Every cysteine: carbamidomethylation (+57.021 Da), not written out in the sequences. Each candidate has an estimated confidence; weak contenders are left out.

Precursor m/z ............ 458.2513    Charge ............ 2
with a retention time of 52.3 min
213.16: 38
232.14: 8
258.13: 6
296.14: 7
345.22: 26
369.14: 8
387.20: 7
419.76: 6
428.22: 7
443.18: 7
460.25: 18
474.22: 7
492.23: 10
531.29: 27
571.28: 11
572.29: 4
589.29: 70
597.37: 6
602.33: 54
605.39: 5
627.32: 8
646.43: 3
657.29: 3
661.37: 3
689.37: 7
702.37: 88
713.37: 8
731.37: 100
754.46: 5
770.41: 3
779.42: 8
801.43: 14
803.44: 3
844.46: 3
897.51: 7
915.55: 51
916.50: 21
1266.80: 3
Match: ALEAADLGR (confidence 0.99)
Intensity explained: 38%
Bond coverage: 7 of 8
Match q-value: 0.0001
Order taken from the database: G8-R9
Peak annotations:
213.16: 38 [unknown]
232.14: 8 [y2]
258.13: 6 [unknown]
296.14: 7 [unknown]
345.22: 26 [y3]
369.14: 8 [unknown]
387.20: 7 [unknown]
419.76: 6 [unknown]
428.22: 7 [unknown]
443.18: 7 [unknown]
460.25: 18 [y4]
474.22: 7 [unknown]
492.23: 10 [unknown]
531.29: 27 [y5]
571.28: 11 [b6]
572.29: 4 [unknown]
589.29: 70 [unknown]
597.37: 6 [unknown]
602.33: 54 [y6]
605.39: 5 [unknown]
627.32: 8 [unknown]
646.43: 3 [unknown]
657.29: 3 [unknown]
661.37: 3 [unknown]
689.37: 7 [unknown]
702.37: 88 [unknown]
713.37: 8 [y7-H2O]
731.37: 100 [y7]
754.46: 5 [unknown]
770.41: 3 [unknown]
779.42: 8 [unknown]
801.43: 14 [unknown]
803.44: 3 [unknown]
844.46: 3 [y8]
897.51: 7 [unknown]
915.55: 51 [unknown]
916.50: 21 [unknown]
1266.80: 3 [unknown]

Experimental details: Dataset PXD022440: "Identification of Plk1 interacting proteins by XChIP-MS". The biological material was derived from Xenopus laevis. Recorded for this sample: material: chromatin immunoprecipitate from sperm nuclei replicated in egg extract; extract: formaldehyde cross-linked chromatin immunoprecipitation, in-gel tryptic digest. The protease here was trypsin. The data come from TripleTOF 4600.